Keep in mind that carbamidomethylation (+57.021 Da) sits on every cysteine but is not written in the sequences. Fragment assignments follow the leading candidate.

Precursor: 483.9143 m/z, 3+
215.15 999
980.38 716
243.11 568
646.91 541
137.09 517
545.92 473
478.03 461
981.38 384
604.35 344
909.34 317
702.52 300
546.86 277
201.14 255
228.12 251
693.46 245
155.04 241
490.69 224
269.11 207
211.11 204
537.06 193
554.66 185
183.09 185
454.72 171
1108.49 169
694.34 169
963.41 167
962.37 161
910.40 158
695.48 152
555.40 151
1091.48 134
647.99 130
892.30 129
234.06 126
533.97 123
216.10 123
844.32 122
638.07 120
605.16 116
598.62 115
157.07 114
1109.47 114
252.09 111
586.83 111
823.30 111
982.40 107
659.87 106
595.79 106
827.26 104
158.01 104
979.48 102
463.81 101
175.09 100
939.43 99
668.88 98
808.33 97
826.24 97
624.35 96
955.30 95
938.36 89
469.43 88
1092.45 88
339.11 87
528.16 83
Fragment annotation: 137.09 (y1-H2O) | 155.04 (y1) | 215.15 (a2) | 243.11 (b2) | 252.09 (y2-NH3) | 269.11 (y2) | 478.03 (parent-H2O+++) | 490.69 (y8++) | 545.92 (y9-H2O++) | 554.66 (y9++) | 604.35 (y10++) | 668.88 (y11++) | 808.33 (y6) | 909.34 (y7) | 910.40 (y7 M+1) | 963.41 (y8-NH3) | 980.38 (y8) | 981.38 (y8 M+1) | 1091.48 (y9-NH3) | 1092.45 (y9-NH3 M+1) | 1108.49 (y9) | 1109.47 (y9 M+1)
Matches:
1) LEVQATDR(+10)EENK(+8) (0.99)
Modified residues: a heavy SILAC label on R8 and a heavy SILAC label on K12
Chemical formula: C46[13C]12H98N12[15N]6O24
Bonds covered: 8 of 11
Precursor neutral mass: 1448.721 Da
Order taken from the database: D7-E10

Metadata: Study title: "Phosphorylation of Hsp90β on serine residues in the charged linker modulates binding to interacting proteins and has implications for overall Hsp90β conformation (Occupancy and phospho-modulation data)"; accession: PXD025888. The analysed material came from Homo sapiens. Instrument of acquisition: Orbitrap Fusion. Fragments were measured at unit resolution, so match them within 0.5 m/z.